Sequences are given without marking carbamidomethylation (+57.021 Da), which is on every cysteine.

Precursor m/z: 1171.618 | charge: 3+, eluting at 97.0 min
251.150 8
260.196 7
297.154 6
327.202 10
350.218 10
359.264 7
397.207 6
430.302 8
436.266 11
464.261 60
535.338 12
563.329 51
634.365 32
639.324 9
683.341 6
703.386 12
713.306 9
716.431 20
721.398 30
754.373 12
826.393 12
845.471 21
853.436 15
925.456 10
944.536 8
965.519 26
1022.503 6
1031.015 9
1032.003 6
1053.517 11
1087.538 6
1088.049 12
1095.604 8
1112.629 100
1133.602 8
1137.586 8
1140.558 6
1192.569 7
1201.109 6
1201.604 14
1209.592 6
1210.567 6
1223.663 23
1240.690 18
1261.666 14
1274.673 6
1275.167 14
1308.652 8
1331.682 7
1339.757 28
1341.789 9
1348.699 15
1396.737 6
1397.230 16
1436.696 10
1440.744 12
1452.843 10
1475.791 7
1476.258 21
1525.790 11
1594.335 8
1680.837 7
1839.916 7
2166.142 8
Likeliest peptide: NVIHVASPFPAQSPKDENEIVQPAVEGTQAVLK
Match confidence: almost certain
Other contenders: -
Modified residues: none; Calculated mass: 3511.8311 Da; Matched intensity: 70%; Species: Mytilus edulis; Stretches of unproven order: N1-I3, P8-F9, P10-A11, P14-E19, P23-A24, G27-Q29, L32-K33
Fragment annotation:
m/z 251.150: IH internal
m/z 260.196: y(2)
m/z 297.154: PAQ internal
m/z 327.202: b(3)
m/z 350.218: VIH internal
m/z 359.264: y(3)
m/z 397.207: PAVE internal
m/z 430.302: y(4)
m/z 436.266: a(4)
m/z 464.261: b(4)
m/z 535.338: a(5)
m/z 563.329: b(5)
m/z 634.365: b(6)
m/z 703.386: b(7)-H2O
m/z 713.306: PKDENE internal
m/z 716.431: y(7)
m/z 721.398: b(7)
m/z 845.471: y(8)
m/z 944.536: y(9)
m/z 965.519: b(9)
m/z 1087.538: b(20)++
m/z 1095.604: y(11)-NH3
m/z 1112.629: y(11)
m/z 1133.602: b(11)
m/z 1201.109: b(22)++
m/z 1201.604: b(22)++ 13C
m/z 1223.663: y(12)-NH3
m/z 1240.690: y(12)
m/z 1261.666: b(12)
m/z 1274.673: y(24)++
m/z 1275.167: y(24)++ 13C
m/z 1331.682: b(13)-NH3
m/z 1339.757: y(13)
m/z 1348.699: b(13)
m/z 1452.843: y(14)

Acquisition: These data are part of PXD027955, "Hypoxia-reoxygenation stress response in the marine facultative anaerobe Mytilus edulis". The sample analysed here came from Mytilus edulis. Experimental condition: material: digestive gland mitochondria; extract: phosphoprotein enrichment; treatment: normoxic control. The enzyme used for digestion was trypsin. The data come from Q Exactive.